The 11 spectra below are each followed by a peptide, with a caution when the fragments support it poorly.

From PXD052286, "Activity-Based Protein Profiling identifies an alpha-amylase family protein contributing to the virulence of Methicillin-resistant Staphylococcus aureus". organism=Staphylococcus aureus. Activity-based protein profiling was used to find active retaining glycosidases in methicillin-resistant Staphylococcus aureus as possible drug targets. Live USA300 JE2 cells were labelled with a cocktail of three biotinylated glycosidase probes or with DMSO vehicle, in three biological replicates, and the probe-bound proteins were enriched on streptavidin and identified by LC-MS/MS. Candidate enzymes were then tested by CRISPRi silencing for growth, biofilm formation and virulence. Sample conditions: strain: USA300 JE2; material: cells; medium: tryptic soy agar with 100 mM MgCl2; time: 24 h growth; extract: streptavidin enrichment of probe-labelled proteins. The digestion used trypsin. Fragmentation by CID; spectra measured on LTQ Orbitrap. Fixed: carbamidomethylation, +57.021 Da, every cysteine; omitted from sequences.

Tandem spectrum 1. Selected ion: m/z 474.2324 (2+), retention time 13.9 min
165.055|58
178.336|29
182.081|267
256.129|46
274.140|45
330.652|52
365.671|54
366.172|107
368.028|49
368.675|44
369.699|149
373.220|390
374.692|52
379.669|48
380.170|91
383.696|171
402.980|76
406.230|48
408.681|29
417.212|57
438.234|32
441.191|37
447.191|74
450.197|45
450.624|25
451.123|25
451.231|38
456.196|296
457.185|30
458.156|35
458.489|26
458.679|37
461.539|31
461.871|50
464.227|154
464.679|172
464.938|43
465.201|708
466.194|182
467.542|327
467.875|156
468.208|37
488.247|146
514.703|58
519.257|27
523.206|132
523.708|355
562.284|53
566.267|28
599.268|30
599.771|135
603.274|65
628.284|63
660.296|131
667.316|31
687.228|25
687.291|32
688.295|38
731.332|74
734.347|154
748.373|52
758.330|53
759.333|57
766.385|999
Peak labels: 182.081 -> y(1); 374.692 -> b(8)-H2O(2+); 383.696 -> b(8)(2+); 417.212 -> y(7)(2+); 519.257 -> y(4); 566.267 -> b(6); 667.316 -> b(7); 734.347 -> y(6); 748.373 -> b(8)-H2O; 766.385 -> b(8)
Peptide matches:
- GGVSQHTVY (prob. 0.99)
Matched intensity: 26% | Precursor neutral mass: 946.450 Da | Peptide ends: one end was not made by the enzyme

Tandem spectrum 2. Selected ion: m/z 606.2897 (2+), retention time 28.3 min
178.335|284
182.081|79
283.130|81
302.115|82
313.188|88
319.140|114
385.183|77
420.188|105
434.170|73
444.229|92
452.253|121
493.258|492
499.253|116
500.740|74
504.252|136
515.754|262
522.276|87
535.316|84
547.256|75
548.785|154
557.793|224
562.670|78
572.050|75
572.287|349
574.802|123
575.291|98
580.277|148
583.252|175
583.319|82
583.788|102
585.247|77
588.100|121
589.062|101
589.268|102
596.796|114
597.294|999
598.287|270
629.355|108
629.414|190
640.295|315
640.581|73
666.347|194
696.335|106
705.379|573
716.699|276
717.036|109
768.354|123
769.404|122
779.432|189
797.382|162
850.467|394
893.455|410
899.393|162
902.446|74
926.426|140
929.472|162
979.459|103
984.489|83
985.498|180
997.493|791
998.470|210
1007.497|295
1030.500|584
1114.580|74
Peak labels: 182.081 -> y(1); 313.188 -> b(4); 420.188 -> y(4)-H2O; 444.229 -> b(5); 572.287 -> b(6); 640.295 -> y(6); 768.354 -> y(7); 899.393 -> y(8); 902.446 -> b(9); 1030.500 -> b(11)
Peptide matches:
- AGAIMQTTQGAY (prob. 0.80)
Precursor neutral mass: 1210.565 Da

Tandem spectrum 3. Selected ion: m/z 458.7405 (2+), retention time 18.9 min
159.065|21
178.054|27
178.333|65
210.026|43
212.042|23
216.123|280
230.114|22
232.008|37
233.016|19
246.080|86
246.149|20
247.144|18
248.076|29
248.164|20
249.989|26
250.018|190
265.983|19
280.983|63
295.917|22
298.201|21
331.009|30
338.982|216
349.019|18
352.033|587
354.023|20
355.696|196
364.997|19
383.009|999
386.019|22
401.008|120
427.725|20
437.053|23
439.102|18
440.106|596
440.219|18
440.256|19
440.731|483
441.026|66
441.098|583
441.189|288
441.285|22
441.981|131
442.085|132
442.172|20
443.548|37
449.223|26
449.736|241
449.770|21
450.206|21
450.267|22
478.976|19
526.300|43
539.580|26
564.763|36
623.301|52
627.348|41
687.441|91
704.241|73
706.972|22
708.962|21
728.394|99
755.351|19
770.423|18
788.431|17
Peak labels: 355.696 -> y(7)-H2O(2+); 449.736 -> parent-H2O(2+); 526.300 -> y(5); 627.348 -> y(6); 728.394 -> y(7)
Peptide matches:
- TSTTGLLSH (prob. 0.45)
Precursor neutral mass: 915.466 Da

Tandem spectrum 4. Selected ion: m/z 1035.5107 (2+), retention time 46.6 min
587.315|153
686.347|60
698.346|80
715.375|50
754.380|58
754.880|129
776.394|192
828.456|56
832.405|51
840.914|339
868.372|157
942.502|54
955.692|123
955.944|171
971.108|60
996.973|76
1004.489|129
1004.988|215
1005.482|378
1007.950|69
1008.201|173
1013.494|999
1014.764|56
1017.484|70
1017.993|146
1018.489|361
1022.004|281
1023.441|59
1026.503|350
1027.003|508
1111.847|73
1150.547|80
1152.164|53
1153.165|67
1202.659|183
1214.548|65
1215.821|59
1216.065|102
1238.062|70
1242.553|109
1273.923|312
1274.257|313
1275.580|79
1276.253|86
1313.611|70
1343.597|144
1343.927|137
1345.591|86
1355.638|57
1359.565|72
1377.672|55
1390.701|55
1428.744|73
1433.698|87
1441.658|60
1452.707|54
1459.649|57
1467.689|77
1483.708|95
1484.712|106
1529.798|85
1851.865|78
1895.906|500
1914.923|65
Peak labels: 587.315 -> y(5); 698.346 -> y(6)-NH3; 715.375 -> y(6); 828.456 -> y(7); 868.372 -> b(7); 942.502 -> y(8); 1026.503 -> parent-H2O(2+); 1027.003 -> parent-NH3(2+); 1202.659 -> y(10); 1428.744 -> y(12); 1483.708 -> b(12); 1484.712 -> b(12) isotope; 1529.798 -> y(13); 1895.906 -> b(16)
Peptide matches:
- FIEETPELFNIQPSLDR with a sodium ion in place of a proton (+21.982 Da); the site is not settled (prob. 0.90)
Precursor neutral mass: 2069.007 Da

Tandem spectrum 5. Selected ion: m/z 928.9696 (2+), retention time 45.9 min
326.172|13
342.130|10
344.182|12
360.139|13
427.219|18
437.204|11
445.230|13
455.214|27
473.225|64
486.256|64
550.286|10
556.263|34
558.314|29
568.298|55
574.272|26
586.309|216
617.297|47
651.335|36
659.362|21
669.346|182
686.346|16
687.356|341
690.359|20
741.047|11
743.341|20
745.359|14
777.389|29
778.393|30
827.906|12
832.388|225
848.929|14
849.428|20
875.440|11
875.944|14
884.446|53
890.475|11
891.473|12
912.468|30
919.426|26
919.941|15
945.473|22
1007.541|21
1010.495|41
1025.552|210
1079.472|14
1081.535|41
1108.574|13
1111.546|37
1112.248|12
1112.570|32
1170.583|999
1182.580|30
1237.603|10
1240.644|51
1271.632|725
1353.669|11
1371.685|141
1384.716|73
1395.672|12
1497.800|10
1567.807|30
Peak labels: 326.172 -> int(PVE); 342.130 -> b(3)-H2O; 344.182 -> int(TEI); 360.139 -> b(3); 445.230 -> a(4); 455.214 -> b(4)-H2O; 473.225 -> b(4); 486.256 -> y(5); 558.314 -> a(5); 568.298 -> b(5)-H2O; 586.309 -> b(5); 617.297 -> y(6); 659.362 -> a(6); 669.346 -> b(6)-H2O; 687.356 -> b(6); 745.359 -> y(7); 832.388 -> y(8); 912.468 -> b(8); 945.473 -> y(9); 1007.541 -> b(9)-H2O; 1025.552 -> b(9); 1170.583 -> y(11); 1240.644 -> b(11); 1271.632 -> y(12); 1353.669 -> b(12)-H2O; 1371.685 -> b(12); 1384.716 -> y(13); 1497.800 -> y(14); 1567.807 -> b(14)
Peptide matches:
- ETEIITPQISQMPVEAA (prob. 0.99)
Matched intensity: 84% | Precursor neutral mass: 1855.925 Da | Peptide ends: one end was not made by the enzyme

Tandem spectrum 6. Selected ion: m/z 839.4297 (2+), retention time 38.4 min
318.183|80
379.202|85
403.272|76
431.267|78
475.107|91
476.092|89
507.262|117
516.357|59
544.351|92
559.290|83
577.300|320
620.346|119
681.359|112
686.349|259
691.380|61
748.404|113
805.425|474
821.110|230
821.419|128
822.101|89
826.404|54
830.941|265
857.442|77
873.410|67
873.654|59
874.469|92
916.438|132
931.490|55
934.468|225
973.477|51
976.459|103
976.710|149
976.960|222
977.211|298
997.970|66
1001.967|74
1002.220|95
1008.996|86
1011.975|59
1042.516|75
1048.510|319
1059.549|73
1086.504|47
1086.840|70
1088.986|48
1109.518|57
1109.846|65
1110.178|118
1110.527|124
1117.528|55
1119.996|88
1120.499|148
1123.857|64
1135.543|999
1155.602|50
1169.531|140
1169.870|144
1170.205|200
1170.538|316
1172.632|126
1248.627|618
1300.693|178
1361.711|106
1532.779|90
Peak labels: no assignments
Peptide matches: unidentified
Precursor neutral mass: 1676.845 Da

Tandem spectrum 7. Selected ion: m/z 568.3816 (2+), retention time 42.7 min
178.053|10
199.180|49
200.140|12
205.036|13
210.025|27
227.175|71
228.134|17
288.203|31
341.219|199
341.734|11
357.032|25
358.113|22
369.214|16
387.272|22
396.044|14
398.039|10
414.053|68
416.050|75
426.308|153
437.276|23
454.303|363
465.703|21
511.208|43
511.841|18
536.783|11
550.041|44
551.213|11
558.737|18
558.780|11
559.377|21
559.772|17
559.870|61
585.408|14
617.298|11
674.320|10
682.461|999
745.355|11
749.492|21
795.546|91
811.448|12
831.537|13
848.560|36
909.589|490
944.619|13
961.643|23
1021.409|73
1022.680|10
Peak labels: 199.180 -> a(2); 200.140 -> int(LN-CO); 227.175 -> b(2); 228.134 -> int(LN); 288.203 -> y(2); 341.219 -> b(3); 341.734 -> y(6)(2+); 387.272 -> y(3); 426.308 -> a(4); 437.276 -> b(4)-NH3; 454.303 -> b(4); 511.841 -> y(9)(2+); 559.377 -> parent-H2O(2+); 559.870 -> parent-NH3(2+); 585.408 -> y(5); 682.461 -> y(6); 749.492 -> b(7); 795.546 -> y(7); 831.537 -> b(8)-NH3; 848.560 -> b(8); 909.589 -> y(8); 944.619 -> b(9)-NH3; 961.643 -> b(9); 1022.680 -> y(9)
Peptide matches:
- ILNLPVVVIR (prob. 0.99)
Matched intensity: 83% | Precursor neutral mass: 1134.749 Da | Peptide ends: one end was not made by the enzyme

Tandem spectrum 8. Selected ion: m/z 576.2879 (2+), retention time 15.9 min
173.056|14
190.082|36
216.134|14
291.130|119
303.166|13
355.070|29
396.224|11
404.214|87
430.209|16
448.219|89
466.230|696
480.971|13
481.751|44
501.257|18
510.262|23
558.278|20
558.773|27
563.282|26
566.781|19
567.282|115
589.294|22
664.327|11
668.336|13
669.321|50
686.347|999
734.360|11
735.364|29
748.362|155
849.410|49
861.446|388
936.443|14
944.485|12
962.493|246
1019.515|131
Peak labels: 291.130 -> y(3); 404.214 -> y(4); 563.282 -> b(5); 567.282 -> parent-H2O(2+); 589.294 -> y(6); 748.362 -> b(7); 861.446 -> b(8); 1019.515 -> y(10)-H2O
Peptide matches:
- NLYTAGQINGT (prob. 0.55)
Precursor neutral mass: 1150.561 Da

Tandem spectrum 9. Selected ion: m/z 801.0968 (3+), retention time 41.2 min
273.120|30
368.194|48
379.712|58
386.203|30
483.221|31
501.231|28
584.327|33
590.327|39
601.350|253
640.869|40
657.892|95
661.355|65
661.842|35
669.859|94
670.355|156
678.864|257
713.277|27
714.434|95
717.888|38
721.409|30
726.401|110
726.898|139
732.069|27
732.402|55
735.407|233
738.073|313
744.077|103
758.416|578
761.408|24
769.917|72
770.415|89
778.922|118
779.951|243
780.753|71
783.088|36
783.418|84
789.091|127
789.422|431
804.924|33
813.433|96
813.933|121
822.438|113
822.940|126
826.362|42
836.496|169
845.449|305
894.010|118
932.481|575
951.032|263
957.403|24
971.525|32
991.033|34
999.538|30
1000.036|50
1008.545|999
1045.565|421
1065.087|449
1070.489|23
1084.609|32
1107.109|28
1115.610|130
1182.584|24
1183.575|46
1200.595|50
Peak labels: 813.933 -> y(13)-H2O(2+); 822.940 -> y(13)(2+); 971.525 -> y(16)(2+); 991.033 -> y(17)-H2O(2+); 1000.036 -> y(17)(2+); 1107.109 -> y(19)(2+)
Peptide matches:
- GMLTGPVTILNWSFERVDLPR (prob. 0.20)
- EITGELIEKGAKSFALVGGEHSK with an M+1 precursor (prob. 0.15)
Precursor neutral mass: 2400.269 Da

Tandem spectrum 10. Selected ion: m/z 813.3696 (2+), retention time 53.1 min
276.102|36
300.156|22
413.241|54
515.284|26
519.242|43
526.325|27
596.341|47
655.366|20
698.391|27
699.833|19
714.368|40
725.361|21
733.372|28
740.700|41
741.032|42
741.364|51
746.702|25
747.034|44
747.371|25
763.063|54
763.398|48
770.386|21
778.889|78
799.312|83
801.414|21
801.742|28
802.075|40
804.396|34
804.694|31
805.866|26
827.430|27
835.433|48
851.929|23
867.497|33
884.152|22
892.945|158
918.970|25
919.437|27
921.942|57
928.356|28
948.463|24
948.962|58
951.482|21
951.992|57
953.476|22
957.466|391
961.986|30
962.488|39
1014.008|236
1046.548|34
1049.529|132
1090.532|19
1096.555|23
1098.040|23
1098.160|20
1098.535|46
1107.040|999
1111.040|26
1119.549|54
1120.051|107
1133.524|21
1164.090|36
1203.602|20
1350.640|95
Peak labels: 276.102 -> y(2); 698.391 -> b(6); 799.312 -> y(6); 827.430 -> b(7); 928.356 -> y(7); 1203.602 -> b(10); 1350.640 -> b(11)
Peptide matches:
- IWDGLLEYNVM[Oxidation]PC (prob. 0.45)
Precursor neutral mass: 1624.725 Da

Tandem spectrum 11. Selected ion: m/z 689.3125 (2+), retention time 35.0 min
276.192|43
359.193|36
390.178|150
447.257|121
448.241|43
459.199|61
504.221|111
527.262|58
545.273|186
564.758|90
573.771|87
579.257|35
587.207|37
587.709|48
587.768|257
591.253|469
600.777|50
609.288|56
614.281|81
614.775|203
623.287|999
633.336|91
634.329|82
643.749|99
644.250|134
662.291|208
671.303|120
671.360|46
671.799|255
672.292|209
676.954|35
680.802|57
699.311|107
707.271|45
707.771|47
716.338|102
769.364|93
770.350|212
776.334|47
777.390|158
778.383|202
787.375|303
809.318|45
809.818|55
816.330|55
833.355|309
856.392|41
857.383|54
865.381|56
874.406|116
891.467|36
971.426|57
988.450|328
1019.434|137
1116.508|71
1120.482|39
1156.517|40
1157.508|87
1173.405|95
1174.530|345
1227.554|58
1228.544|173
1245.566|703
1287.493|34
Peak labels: 359.193 -> b(4); 390.178 -> y(3); 459.199 -> int(TWGN); 504.221 -> y(4); 527.262 -> b(5)-H2O; 545.273 -> b(5); 591.253 -> y(5); 662.291 -> y(6); 680.802 -> parent-NH3(2+); 699.311 -> b(7)-NH3; 716.338 -> b(7); 769.364 -> b(8)-H2O; 770.350 -> b(8)-NH3; 776.334 -> y(7); 787.375 -> b(8); 816.330 -> y(8)-NH3; 833.355 -> y(8); 856.392 -> b(9)-H2O; 857.383 -> b(9)-NH3; 874.406 -> b(9); 971.426 -> b(10)-NH3; 988.450 -> b(10); 1019.434 -> y(9); 1120.482 -> y(10); 1156.517 -> b(11)-H2O; 1157.508 -> b(11)-NH3; 1174.530 -> b(11); 1227.554 -> b(12)-H2O; 1228.544 -> b(12)-NH3; 1245.566 -> b(12)
Peptide matches:
- IGSTWGNASNWAN (prob. 0.99)
Matched intensity: 54% | Precursor neutral mass: 1376.610 Da | Peptide ends: one end was not made by the enzyme